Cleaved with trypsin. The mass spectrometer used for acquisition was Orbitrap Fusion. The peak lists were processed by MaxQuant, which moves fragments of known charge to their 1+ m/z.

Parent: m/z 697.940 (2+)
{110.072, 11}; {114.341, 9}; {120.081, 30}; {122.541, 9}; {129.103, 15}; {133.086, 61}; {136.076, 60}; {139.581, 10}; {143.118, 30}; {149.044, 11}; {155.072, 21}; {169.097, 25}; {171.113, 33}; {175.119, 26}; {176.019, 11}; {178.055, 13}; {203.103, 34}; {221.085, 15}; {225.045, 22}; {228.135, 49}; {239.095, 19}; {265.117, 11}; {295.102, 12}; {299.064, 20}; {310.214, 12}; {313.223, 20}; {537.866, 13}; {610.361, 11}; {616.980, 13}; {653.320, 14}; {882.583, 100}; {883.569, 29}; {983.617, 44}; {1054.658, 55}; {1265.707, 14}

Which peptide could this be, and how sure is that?
GLGLATPVLILTAR
Reliability: very high

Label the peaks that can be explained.
882.583 → y8
1054.658 → y10
228.135 → b3
983.617 → y9
171.113 → b2
143.118 → a2
175.119 → y1
310.214 → int(PVL)
610.361 → b7

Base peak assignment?
m/z 882.583 is identified as y8, representing the last 8 residues (PVLILTAR), charge 1+.

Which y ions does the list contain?
y1, y8, y9 and y10.

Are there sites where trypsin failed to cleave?
None.

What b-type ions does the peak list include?
b2, b3 and b7.